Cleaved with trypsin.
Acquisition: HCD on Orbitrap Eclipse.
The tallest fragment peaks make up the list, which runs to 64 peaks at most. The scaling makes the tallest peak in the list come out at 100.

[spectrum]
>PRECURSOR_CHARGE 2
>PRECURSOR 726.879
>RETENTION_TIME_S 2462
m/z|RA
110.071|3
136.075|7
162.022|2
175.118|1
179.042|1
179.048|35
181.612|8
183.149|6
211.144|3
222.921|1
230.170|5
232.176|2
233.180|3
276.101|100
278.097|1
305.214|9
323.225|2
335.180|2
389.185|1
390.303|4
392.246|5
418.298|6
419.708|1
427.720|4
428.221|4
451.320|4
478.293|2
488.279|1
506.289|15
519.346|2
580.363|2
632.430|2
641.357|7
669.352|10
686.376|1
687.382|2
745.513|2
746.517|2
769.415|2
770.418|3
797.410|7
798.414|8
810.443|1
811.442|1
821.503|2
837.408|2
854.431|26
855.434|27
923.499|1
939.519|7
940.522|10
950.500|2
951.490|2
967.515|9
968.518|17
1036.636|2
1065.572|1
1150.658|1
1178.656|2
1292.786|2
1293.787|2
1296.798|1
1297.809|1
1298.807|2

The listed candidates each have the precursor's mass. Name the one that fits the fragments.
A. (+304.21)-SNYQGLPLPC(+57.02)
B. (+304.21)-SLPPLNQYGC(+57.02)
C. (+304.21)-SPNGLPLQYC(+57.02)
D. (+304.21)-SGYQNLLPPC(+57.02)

(+304.21)-SNYQGLPLPC(+57.02), candidate A. Compare the matched b and y ions: 9 for A, 2 for B, 2 for C and 5 for D.

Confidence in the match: almost certain
Marked peaks:
| m/z | ion |
|---|---|
| 136.075 | immonium Y |
| 179.048 | y1 |
| 183.149 | internal LP-CO |
| 211.144 | internal LP |
| 276.101 | y2 |
| 305.214 | cleaved tag |
| 389.185 | y3 |
| 392.246 | b1 |
| 478.293 | a2 |
| 488.279 | b2-H2O |
| 506.289 | b2 |
| 641.357 | a3 |
| 669.352 | b3 |
| 769.415 | a4 |
| 797.410 | b4 |
| 837.408 | b5-NH3 |
| 854.431 | b5 |
| 855.434 | b5 iso1 |
| 939.519 | a6 |
| 967.515 | b6 |